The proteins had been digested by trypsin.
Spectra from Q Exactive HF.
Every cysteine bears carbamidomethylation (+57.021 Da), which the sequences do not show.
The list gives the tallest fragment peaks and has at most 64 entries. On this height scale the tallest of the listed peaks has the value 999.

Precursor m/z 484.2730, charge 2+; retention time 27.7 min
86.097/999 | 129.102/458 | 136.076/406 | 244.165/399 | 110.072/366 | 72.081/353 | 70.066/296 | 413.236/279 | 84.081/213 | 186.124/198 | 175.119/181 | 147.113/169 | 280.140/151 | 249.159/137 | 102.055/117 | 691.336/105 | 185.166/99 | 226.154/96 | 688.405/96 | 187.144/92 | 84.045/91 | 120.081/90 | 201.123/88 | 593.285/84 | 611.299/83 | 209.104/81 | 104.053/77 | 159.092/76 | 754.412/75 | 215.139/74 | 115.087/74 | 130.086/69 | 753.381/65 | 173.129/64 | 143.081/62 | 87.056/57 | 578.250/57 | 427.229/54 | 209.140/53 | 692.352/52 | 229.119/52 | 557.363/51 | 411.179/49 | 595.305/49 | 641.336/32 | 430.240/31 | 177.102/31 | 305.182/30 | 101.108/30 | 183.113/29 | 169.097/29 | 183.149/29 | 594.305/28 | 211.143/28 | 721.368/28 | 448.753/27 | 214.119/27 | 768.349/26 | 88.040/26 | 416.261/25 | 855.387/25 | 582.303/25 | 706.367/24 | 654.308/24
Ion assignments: 147.113 = y(1) | 244.165 = y(2) | 557.363 = y(5) | 688.405 = y(6) | 413.236 = y(7)^2+ | 448.753 = y(8)^2+ | 143.081 = b(2) | 280.140 = b(3) | 411.179 = b(4) | 611.299 = b(6) | 129.102 = y(1)-H2O | 130.086 = y(1)-NH3 | 226.154 = y(2)-H2O | 593.285 = b(6)-H2O | 706.367 = b(7)-H2O | 115.087 = a(2) | 173.129 = int. LS-CO | 183.113 = int. LS-H2O | 183.149 = int. LP-CO | 201.123 = int. LS | 209.104 = int. AH | 211.143 = int. LP | 70.066 = imm(P) | 84.081 = imm(K-NH3) | 86.097 = imm(L/I) | 101.108 = imm(K) | 104.053 = imm(M) | 110.072 = imm(H)
Suggested sequence: AAHMLSLPK (99%)
Modifications: none
Monoisotopic mass: 966.5321 Da
Backbone bonds with an ion: 7 of 8
Residues whose order the peaks leave open: L5-S6